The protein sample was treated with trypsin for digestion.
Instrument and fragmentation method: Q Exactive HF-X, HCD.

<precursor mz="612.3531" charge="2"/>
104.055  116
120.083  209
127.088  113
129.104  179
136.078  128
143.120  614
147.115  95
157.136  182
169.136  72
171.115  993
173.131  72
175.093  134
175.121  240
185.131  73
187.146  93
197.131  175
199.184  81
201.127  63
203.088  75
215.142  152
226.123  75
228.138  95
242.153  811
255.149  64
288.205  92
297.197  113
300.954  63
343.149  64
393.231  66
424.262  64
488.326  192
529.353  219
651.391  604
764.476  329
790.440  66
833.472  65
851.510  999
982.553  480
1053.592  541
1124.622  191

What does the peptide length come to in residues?
Peptide length = 11 residues.

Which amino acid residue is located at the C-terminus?
The residue is arginine (R).

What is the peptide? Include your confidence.
- VAAMSIYSLIR - very high

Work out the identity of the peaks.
{"104.055": "immonium M", "136.078": "immonium Y", "143.120": "a2", "171.115": "b2", "173.131": "int. SI-28", "175.093": "int. AM-28", "175.121": "y1", "201.127": "int. SI", "203.088": "int. AM", "242.153": "b3", "288.205": "y2", "488.326": "y4", "651.391": "y5", "764.476": "y6", "851.510": "y7", "982.553": "y8", "1053.592": "y9", "1124.622": "y10"}

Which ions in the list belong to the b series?
b2 and b3.

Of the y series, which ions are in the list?
y1, y2, y4, y5, y6, y7, y8, y9 and y10.

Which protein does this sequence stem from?
Na+/H+ antiporter subunit A (CNY62_07505, A0A1D2K0W8, Brochothrix thermosphacta), residues 779 to 789 (not unique: other genes encoding it, 1).